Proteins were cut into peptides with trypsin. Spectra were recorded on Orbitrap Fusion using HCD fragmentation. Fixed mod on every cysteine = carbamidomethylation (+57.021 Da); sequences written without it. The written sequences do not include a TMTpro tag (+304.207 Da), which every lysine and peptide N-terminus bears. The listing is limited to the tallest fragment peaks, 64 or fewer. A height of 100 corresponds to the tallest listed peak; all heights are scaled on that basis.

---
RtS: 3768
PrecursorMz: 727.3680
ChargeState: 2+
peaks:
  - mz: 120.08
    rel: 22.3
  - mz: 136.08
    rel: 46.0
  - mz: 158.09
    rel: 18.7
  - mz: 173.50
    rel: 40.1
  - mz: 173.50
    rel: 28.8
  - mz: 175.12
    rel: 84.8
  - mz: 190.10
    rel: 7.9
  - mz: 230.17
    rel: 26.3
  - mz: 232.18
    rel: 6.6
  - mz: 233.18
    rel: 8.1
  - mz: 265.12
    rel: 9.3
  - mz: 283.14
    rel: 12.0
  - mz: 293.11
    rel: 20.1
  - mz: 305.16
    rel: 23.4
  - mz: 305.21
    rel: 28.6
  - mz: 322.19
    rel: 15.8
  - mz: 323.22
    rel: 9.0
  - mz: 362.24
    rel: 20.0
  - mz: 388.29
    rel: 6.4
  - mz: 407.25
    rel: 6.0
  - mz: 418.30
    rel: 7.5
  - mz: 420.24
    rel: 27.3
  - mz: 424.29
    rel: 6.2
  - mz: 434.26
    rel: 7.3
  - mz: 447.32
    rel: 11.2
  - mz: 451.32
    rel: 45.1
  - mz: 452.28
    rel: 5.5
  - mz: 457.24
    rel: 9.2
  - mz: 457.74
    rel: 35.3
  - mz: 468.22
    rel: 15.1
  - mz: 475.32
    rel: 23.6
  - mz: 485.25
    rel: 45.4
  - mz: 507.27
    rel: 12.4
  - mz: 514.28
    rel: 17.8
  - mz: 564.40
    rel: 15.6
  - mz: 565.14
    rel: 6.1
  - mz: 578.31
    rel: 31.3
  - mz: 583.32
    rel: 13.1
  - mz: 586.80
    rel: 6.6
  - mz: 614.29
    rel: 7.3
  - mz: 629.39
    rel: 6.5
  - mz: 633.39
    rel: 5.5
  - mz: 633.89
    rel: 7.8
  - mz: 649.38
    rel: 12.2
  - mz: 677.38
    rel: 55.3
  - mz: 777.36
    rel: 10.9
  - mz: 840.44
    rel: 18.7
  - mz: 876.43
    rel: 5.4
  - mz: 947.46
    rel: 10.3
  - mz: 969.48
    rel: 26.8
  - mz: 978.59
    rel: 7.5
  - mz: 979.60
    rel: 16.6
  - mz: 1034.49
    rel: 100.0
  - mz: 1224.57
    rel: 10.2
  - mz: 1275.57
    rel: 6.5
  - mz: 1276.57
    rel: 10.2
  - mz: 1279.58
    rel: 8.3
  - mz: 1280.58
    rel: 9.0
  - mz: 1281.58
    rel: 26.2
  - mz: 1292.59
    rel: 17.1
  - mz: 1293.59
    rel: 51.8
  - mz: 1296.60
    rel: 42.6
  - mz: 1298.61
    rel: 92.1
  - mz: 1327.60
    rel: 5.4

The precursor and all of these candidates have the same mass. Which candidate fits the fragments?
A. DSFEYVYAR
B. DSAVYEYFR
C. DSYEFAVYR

Candidate B. The number of matched b and y ions is 5 for A, 14 for B and 5 for C.

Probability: 99%
Labelled peaks: imm. F 120.08, imm. Y 136.08, y1-NH3 158.09, y1 175.12, internal YE-CO 265.12, internal YE 293.11, y2-NH3 305.16, intact tag 305.21, y2 322.19, b1 420.24, y3-NH3 468.22, y3 485.25, b2 507.27, b3 578.31, y4 614.29, a4 649.38, b4 677.38, y5 777.36, b5 840.44, y6 876.43, y7 947.46, b6 969.48, y8 1034.49